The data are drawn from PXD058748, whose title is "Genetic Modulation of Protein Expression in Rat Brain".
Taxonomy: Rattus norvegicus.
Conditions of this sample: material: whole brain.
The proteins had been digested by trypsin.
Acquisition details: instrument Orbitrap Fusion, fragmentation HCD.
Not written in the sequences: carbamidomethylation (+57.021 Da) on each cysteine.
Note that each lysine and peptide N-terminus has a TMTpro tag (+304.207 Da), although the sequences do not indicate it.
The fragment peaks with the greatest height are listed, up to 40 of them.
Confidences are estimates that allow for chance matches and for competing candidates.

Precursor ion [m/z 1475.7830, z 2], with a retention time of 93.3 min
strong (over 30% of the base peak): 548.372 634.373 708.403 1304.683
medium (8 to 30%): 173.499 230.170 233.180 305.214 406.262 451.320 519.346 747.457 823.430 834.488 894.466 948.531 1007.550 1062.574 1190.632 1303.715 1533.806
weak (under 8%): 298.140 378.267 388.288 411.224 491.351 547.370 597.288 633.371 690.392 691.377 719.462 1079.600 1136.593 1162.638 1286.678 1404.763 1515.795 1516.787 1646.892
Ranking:
* TLDLSNNQLTEIPAELADCPK (0.99)
Mods: only the fixed ones
Formula: C115[13C]14H214N28[15N]4O43S
Cleavages seen: 19 of 20
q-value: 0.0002
Protein match: Leucine rich repeat containing 47 (Lrrc47, F1LT49)
Protein positions: 228-248
Protein's organism: Rattus norvegicus
Identified fragments: y1 +K = 451.320, y2 +P = 548.372, y3 +C = 708.403, y4 +D = 823.430, y5 +A = 894.466, y6 +L = 1007.550, y7 +E = 1136.593, y9 +PA = 1304.683, b1 +T = 406.262, b2 +L = 519.346, b3 +D = 634.373, b4 +L = 747.457, b5 +S = 834.488, b6 +N = 948.531, b7 +N = 1062.574, b8 +Q = 1190.632, b9 +L = 1303.715, b10 +T = 1404.763, b11 +E = 1533.806, b12 +I = 1646.892, y3-H2O = 690.392, y3-NH3 = 691.377, b11-H2O = 1515.795, b11-NH3 = 1516.787, a1 = 378.267, a2 = 491.351, a4 = 719.462, a8 = 1162.638, internal PAE = 298.140, internal EIPA = 411.224, internal PAELAD = 597.288, cleaved tag = 305.214